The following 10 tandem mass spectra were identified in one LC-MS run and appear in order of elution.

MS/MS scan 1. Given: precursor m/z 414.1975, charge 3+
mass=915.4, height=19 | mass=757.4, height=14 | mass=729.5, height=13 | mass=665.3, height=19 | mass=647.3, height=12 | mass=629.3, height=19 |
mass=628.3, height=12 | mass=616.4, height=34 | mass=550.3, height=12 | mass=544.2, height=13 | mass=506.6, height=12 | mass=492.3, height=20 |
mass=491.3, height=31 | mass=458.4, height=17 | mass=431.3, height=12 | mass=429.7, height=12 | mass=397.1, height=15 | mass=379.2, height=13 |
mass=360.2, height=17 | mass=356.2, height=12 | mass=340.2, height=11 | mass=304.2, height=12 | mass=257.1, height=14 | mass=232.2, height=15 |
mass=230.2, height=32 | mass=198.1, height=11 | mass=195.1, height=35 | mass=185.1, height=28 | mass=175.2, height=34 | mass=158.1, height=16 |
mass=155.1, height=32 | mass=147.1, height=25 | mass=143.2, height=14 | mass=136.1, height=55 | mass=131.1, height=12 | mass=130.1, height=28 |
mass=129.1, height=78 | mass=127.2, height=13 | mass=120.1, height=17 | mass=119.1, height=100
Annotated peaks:
* 175.2 = y1 +R
* 232.2 = y2 +G
* 360.2 = y3 +Q
* 491.3 = y4 +M
* 628.3 = y5 +H
* 379.2 = y7²⁺ +GA
* 506.6 = y10²⁺ +PGT
* 230.2 = b2 +TQ
* 158.1 = y1-NH3
Potential peptides:
1) TQPGTGAHMQGR 90%
Molecular formula: C49H81N19O17S
Precursor error: -5.8 ppm
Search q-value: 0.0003
Source protein: DFDF domain-containing protein (AB1Y20_005389, A0AB34J635)

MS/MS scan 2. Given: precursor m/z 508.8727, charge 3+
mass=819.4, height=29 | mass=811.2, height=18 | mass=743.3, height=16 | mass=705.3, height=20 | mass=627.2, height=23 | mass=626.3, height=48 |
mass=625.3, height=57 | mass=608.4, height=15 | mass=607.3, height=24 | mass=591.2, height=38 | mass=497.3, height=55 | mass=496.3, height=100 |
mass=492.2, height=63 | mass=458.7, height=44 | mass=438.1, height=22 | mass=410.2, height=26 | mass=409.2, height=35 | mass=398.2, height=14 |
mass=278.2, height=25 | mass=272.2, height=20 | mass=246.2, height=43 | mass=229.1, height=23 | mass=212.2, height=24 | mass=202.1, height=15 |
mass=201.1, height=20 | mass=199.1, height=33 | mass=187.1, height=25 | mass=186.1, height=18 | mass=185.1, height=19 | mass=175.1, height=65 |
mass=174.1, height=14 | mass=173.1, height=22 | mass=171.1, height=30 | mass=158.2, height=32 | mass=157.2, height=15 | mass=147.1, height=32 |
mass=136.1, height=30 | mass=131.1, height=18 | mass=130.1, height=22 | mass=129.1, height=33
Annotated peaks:
* 175.1 = y1 +R
* 246.2 = y2 +A
* 409.2 = y3 +Y
* 496.3 = y4 +S
* 625.3 = y5 +E
* 157.2 = y1-H2O
* 229.1 = y2-NH3
* 607.3 = y5-H2O
* 158.2 = a2
* 136.1 = Y immonium
Potential peptides:
1) NAC[Carbamidomethyl]HGSDSAESYAR 99%
Molecular formula: C59H89N21O25S
Precursor error: -6.3 ppm
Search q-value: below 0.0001
Source protein: Nucleoside diphosphate kinase-like domain-containing protein (AB1Y20_010493, A0AB34ISE4)

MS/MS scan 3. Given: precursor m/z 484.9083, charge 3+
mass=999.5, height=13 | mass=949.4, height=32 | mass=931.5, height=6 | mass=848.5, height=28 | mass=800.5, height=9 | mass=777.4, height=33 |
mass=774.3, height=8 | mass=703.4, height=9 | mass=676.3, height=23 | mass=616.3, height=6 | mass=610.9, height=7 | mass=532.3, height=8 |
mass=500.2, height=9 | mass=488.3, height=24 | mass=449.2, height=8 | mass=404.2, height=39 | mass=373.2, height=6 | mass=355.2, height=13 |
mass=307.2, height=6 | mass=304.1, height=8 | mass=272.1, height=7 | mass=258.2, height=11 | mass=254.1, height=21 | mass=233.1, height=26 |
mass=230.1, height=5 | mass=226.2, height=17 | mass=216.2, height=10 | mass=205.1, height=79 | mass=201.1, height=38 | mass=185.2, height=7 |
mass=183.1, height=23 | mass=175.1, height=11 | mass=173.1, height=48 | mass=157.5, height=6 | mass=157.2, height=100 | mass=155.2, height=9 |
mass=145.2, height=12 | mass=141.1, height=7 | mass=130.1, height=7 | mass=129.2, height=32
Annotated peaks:
* 307.2 = y2 +C[Carbamidomethyl]K
* 404.2 = y3 +P
* 532.3 = y4 +K
* 848.5 = y8
* 949.4 = y9 +T
* 610.9 = y12²⁺ +ATV
* 233.1 = b2 +TM
* 304.1 = b3 +A
* 129.2 = y1-H2O
* 931.5 = y9-H2O
* 205.1 = a2
* 676.3 = y6 or b7
* 777.4 = y7 or b8
Potential peptides:
1) TMATVTATGSKPC[Carbamidomethyl]K 99%
Molecular formula: C59H105N17O21S2
Precursor error: -5.6 ppm
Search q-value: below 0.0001
Source protein: cGMP-dependent protein kinase (AB1Y20_003883, A0AB34J666)

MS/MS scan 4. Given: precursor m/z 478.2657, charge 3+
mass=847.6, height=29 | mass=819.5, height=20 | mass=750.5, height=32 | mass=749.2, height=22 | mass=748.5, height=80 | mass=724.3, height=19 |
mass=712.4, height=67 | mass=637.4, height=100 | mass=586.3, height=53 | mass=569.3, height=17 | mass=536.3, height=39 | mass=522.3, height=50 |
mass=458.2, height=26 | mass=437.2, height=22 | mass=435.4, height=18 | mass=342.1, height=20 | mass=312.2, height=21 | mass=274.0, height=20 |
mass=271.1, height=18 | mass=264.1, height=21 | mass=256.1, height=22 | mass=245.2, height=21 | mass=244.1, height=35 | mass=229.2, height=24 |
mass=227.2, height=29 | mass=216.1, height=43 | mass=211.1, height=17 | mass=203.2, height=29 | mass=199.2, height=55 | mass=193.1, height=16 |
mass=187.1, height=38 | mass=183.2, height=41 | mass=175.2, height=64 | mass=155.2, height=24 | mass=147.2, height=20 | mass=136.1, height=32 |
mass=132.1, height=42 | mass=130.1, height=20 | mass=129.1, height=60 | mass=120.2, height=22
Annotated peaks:
* 175.2 = y1 +R
* 435.4 = y3 +FL
* 536.3 = y4 +T
* 637.4 = y5 +T
* 750.5 = y6 +L
* 847.6 = y7 +P
* 458.2 = b5
* 586.3 = b6 +Q
* 342.1 = b7²⁺ +P
* 569.3 = b6-NH3
* 120.2 = F immonium
Potential peptides:
1) TKGGNQPLTTFLR 90%
Molecular formula: C63H105N19O19
Precursor error: -5.7 ppm

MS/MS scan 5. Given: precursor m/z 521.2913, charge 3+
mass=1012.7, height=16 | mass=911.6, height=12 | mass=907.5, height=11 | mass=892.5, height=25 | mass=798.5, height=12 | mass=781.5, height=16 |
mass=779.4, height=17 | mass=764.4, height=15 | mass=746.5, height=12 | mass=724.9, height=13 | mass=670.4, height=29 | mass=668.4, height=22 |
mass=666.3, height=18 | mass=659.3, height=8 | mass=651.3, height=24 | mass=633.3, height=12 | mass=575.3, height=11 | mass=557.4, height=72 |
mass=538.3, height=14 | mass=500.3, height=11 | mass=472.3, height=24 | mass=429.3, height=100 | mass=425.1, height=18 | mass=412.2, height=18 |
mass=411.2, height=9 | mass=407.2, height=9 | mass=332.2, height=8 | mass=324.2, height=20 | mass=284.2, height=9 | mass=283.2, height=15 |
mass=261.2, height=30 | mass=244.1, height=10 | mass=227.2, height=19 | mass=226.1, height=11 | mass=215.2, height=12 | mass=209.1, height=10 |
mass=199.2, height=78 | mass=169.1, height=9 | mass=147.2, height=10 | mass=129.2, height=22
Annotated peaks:
* 147.2 = y1 +K
* 261.2 = y2 +N
* 332.2 = y3 +A
* 429.3 = y4 +P
* 215.2 = y4²⁺
* 500.3 = y5 +A
* 557.4 = y6 +G
* 670.4 = y7 +I
* 798.5 = y8 +Q
* 911.6 = y9 +I
* 1012.7 = y10 +T
* 575.3 = y11²⁺ +H
* 668.4 = y13²⁺ +DA
* 724.9 = y14²⁺ +L
* 227.2 = b2 +LL
* 764.4 = b7
* 892.5 = b8 +Q
* 129.2 = y1-H2O
* 244.1 = y2-NH3
* 412.2 = y4-NH3
* 781.5 = y8-NH3
* 659.3 = y13-H2O²⁺
* 209.1 = b2-H2O
* 324.2 = b3-H2O
* 633.3 = b6-H2O
* 746.5 = b7-H2O
* 199.2 = a2
* 651.3 = b6 or b13²⁺
Potential peptides:
1) LLDAHTIQIGAPANK 99%
Molecular formula: C69H116N20O21
Precursor error: -6.6 ppm
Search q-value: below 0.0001
Source protein: Glutathione-disulfide reductase (AB1Y20_006592, A0AB34J089)

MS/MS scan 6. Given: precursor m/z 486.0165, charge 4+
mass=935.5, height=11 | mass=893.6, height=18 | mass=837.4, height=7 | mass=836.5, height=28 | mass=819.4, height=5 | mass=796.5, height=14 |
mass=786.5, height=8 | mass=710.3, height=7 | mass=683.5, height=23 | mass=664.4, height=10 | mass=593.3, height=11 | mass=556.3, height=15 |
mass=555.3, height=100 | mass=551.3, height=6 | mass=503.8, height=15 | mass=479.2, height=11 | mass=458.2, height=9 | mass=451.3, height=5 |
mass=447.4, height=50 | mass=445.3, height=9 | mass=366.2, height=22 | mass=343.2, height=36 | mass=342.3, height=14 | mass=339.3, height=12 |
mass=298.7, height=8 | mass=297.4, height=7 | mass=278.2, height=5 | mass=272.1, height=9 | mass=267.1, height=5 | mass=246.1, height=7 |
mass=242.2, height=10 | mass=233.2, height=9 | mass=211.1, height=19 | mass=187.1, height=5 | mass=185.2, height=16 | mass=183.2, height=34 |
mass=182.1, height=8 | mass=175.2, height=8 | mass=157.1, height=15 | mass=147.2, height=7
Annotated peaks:
* 175.2 = y1 +R
* 272.1 = y2 +P
* 343.2 = y3 +A
* 458.2 = y4 +D
* 555.3 = y5 +P
* 278.2 = y5²⁺
* 683.5 = y6 +K
* 342.3 = y6²⁺
* 796.5 = y7 +L
* 893.6 = y8 +P
* 447.4 = y8²⁺
* 503.8 = y9²⁺ +L
* 366.2 = b3 +VEH
* 479.2 = b4 +I
* 593.3 = b5 +N
* 297.4 = b5²⁺
* 664.4 = b6 +A
* 836.5 = b8 +DG
* 935.5 = b9 +V
* 157.1 = y1-H2O
* 211.1 = b2-H2O
* 819.4 = b8-NH3
* 451.3 = a4
* 556.3 = y5 iso1
* 837.4 = b8 iso1
Potential peptides:
1) VEHINADGVLPLKPDAPR 99%
Molecular formula: C86H141N25O26
Precursor error: -5.7 ppm
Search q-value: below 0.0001
Source protein: Ciliary microtubule inner protein 2A-C-like domain-containing protein (AB1Y20_002407, A0AB34JB08)

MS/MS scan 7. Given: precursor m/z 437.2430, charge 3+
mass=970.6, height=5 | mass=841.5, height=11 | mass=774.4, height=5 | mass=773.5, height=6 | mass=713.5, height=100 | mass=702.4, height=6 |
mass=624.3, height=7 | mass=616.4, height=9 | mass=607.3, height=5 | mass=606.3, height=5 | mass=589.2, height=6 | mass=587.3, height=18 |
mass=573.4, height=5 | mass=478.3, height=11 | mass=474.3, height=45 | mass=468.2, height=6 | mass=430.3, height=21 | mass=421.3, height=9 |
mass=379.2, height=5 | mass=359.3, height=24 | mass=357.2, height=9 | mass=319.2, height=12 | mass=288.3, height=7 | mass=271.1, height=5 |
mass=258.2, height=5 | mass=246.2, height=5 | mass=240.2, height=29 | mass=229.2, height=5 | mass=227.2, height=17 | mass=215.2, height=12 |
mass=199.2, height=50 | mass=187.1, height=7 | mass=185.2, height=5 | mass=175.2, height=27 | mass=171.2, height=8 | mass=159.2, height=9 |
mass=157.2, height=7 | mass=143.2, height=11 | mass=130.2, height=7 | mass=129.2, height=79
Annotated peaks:
* 175.2 = y1 +R
* 288.3 = y2 +L
* 359.3 = y3 +A
* 474.3 = y4 +D
* 587.3 = y5 +L
* 357.2 = y10³⁺
* 379.2 = b3 +QLH
* 624.3 = b6 +TSG
* 157.2 = y1-H2O
* 271.1 = y2-NH3
* 606.3 = b6-H2O
Potential peptides:
1) QLHTSGVLDALR 99%
Molecular formula: C56H96N18O18
Precursor error: -6.0 ppm
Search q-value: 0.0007
Source protein: Uncharacterized protein (AB1Y20_002799, A0AB34JA02)

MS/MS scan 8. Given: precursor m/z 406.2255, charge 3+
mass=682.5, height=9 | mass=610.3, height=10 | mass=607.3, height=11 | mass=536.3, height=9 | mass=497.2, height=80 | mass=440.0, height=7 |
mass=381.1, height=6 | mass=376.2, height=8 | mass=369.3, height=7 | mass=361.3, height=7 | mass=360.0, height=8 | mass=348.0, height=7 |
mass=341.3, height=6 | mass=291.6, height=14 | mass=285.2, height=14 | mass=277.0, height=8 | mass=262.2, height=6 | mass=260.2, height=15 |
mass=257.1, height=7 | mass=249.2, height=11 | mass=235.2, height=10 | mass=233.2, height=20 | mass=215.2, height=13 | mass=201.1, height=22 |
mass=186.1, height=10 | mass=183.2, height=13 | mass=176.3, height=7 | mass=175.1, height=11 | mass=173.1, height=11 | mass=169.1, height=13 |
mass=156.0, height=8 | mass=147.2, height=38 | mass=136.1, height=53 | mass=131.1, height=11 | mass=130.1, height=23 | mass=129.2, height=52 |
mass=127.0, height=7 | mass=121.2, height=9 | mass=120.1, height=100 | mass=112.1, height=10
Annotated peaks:
* 147.2 = y1 +K
* 260.2 = y2 +I
* 536.3 = y4 +EF
* 607.3 = y5 +A
* 285.2 = b3 +GAR
* 497.2 = b5 +PD
* 249.2 = b5²⁺
* 610.3 = b6 +I
* 341.3 = b7²⁺ +A
* 129.2 = b2 or y1-H2O
* 120.1 = F immonium
Potential peptides:
1) GARPDIAEFIK 99%
Molecular formula: C55H89N15O16
Precursor error: -5.3 ppm
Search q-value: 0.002
Source protein: Uncharacterized protein (AB1Y20_012243, A0AB34IP83)

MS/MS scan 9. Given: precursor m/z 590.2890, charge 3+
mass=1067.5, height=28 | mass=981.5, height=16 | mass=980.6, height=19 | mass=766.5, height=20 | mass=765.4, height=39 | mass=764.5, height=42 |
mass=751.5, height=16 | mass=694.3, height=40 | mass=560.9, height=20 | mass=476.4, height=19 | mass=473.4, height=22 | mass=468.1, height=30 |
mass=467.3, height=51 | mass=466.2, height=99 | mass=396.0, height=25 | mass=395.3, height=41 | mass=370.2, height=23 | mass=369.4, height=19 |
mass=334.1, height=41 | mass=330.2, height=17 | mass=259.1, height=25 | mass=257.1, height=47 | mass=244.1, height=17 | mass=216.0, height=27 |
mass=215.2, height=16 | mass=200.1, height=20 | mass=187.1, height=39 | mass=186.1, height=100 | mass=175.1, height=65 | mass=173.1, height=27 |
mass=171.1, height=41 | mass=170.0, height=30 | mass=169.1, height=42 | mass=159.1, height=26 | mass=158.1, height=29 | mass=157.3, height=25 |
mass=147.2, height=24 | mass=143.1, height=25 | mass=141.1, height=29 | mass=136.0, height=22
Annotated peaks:
* 175.1 = y1 +R
* 395.3 = y3 +GY
* 466.2 = y4 +A
* 764.5 = y7 +ANI
* 186.1 = b2 +GQ
* 257.1 = b3 +A
* 396.0 = b8²⁺
* 169.1 = b2-NH3
* 158.1 = a2 or y1-NH3
* 136.0 = Y immonium
Potential peptides:
1) GQAFDALSSQANIAGYR 90%
Molecular formula: C76H117N23O26
Precursor error: -5.0 ppm
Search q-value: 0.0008
Source protein: NAD(P) transhydrogenase, mitochondrial (AB1Y20_018514, A0AB34JNV4)

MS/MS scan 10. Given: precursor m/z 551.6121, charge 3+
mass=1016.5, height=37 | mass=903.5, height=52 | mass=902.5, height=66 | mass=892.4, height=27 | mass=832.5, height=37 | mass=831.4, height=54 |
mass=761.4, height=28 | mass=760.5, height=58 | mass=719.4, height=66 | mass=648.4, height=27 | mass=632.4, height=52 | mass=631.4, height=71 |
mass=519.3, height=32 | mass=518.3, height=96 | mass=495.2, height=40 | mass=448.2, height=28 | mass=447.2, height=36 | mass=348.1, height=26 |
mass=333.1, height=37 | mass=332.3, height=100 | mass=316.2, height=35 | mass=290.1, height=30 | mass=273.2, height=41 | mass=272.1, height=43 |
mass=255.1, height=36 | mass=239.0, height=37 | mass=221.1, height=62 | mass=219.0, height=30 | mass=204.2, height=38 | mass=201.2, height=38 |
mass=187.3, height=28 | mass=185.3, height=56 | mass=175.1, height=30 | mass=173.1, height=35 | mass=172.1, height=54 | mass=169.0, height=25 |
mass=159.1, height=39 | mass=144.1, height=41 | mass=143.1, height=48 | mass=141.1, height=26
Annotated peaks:
* 204.2 = y2 +GK
* 332.3 = y3 +K
* 518.3 = y5 +AD
* 631.4 = y6 +L
* 760.5 = y7 +E
* 831.4 = y8 +A
* 902.5 = y9 +A
* 172.1 = b2 +NG
* 255.1 = b3-H2O
* 447.2 = y4 or b9²⁺
* 519.3 = y5 iso1
* 761.4 = y7 iso1
Potential peptides:
1) NGTFSMLAAELADKGK 99%
Molecular formula: C71H117N19O24S
Precursor error: -5.7 ppm
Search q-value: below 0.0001
Source protein: ABC transporter domain-containing protein (AB1Y20_005877, A0AB34J0P1)

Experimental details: Species sampled: Prymnesium parvum. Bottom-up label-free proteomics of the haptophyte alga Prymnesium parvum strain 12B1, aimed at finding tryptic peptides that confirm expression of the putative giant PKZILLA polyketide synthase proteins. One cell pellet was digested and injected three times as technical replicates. Recorded for this sample: strain: 12B1; material: lyophilized cell pellet; extract: tryptic peptides (urea/SDS lysate). Digest: trypsin. Instrument and fragmentation method: Orbitrap Fusion, HCD. Fragments were measured at unit resolution, so match them within 0.5 m/z.